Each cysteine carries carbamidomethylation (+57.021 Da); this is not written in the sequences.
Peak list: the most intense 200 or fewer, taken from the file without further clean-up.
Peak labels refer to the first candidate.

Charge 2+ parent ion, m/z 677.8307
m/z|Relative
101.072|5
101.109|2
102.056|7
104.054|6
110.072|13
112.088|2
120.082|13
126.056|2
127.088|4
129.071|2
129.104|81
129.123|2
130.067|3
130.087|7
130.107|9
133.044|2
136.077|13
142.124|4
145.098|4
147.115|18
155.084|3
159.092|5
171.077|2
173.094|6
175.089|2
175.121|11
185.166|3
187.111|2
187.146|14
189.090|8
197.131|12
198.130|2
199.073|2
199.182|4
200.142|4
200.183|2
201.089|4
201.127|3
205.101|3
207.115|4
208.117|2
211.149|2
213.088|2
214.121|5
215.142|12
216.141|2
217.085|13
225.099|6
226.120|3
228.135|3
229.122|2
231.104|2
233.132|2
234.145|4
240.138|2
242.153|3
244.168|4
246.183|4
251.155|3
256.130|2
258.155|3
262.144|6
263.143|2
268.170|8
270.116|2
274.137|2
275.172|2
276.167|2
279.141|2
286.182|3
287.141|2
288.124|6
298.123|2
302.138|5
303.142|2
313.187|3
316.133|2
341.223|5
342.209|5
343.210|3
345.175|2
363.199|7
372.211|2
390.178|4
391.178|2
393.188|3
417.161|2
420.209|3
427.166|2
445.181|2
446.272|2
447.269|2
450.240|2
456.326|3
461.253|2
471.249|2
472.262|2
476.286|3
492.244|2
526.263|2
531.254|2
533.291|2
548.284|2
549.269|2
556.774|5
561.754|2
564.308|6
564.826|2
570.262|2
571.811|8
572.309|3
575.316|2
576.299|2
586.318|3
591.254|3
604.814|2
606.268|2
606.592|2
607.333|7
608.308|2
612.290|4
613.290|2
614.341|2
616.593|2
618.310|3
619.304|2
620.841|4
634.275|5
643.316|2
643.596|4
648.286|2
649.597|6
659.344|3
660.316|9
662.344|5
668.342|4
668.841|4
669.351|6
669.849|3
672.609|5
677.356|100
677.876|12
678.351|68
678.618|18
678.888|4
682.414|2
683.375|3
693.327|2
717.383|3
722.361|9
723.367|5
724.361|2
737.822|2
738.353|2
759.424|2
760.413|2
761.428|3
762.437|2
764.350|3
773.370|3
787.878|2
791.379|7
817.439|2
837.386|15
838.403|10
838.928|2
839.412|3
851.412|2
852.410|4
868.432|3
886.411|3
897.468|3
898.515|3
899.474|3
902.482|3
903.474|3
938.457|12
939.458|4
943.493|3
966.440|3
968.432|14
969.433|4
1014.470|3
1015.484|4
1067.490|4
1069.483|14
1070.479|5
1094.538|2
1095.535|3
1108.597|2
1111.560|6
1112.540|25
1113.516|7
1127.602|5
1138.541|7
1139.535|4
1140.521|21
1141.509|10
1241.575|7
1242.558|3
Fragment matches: 104.054 is immonium M | 112.088 is immonium R-NH3 | 175.121 is y1 | 187.146 is a2 | 197.131 is b2-H2O | 215.142 is b2 | 258.155 is y2-H2O | 268.170 is b3-H2O | 276.167 is y2 | 286.182 is b3 | 363.199 is y3 | 476.286 is y4 | 561.754 is y10-H2O^2 | 607.333 is y5 | 612.290 is y11-H2O^2 | 722.361 is y6 | 723.367 is y6 M+1 | 837.386 is y7 | 968.432 is y8 | 969.433 is y8 M+1 | 1069.483 is y9 | 1070.479 is y9 M+1 | 1140.521 is y10 | 1241.575 is y11
ID: ITATMDDMLSTR
Confidence: 99%
Modified residues: none
Chemical formula: C54H95N15O21S2
Precursor mass error: +14.8 ppm
Explained intensity: 17%
Bonds covered: 11 of 11
Protein's organism: Homo sapiens
Neutral mass: 1353.647 Da
Residues the ladder does not order: none

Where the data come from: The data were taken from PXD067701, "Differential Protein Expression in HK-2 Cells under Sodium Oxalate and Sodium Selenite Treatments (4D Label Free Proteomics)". Organism of origin: Homo sapiens. Recorded for this sample: strain: HK-2; material: cells. The proteins had been digested by trypsin. Instrument used: Q Exactive. Fragmentation used: HCD.